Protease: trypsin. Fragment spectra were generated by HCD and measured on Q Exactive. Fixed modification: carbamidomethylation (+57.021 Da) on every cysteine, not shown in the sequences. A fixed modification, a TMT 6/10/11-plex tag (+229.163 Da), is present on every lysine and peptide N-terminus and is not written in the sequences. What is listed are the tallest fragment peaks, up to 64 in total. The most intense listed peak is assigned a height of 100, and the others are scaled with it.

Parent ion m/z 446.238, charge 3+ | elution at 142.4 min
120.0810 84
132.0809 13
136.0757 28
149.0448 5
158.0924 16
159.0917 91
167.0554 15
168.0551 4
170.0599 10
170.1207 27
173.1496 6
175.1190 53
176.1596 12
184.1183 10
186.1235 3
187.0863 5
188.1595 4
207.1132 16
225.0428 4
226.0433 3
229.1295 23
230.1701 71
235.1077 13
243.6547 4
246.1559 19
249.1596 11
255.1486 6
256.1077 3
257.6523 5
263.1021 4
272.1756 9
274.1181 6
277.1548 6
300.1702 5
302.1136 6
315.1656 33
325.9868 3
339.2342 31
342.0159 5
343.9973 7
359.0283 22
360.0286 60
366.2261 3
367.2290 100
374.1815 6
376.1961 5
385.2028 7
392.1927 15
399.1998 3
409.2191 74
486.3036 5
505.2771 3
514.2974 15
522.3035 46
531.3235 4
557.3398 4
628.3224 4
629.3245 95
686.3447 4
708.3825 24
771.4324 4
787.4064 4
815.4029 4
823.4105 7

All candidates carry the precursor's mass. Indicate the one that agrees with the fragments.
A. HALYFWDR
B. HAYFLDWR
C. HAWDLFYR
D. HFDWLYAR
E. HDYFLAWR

D

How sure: confident
Fragment assignments:
175.1190 y1
246.1559 y2
409.2191 y3
522.3035 y4
708.3825 y5
823.4105 y6
367.2290 b1
184.1183 b1(2+)
514.2974 b2
257.6523 b2(2+)
629.3245 b3
315.1656 b3(2+)
815.4029 b4
158.0924 y1-NH3
229.1295 y2-NH3
392.1927 y3-NH3
505.2771 y4-NH3
399.1998 b4-H2O(2+)
339.2342 a1
486.3036 a2
787.4064 a4
207.1132 internal-YA-CO
235.1077 internal-YA
249.1596 internal-LY-CO
263.1021 internal-FD
272.1756 internal-WL-CO
274.1181 internal-DW-CO
277.1548 internal-LY
300.1702 internal-WL
302.1136 internal-DW
120.0810 immonium F
136.0757 immonium Y
159.0917 immonium W
230.1701 cleaved tag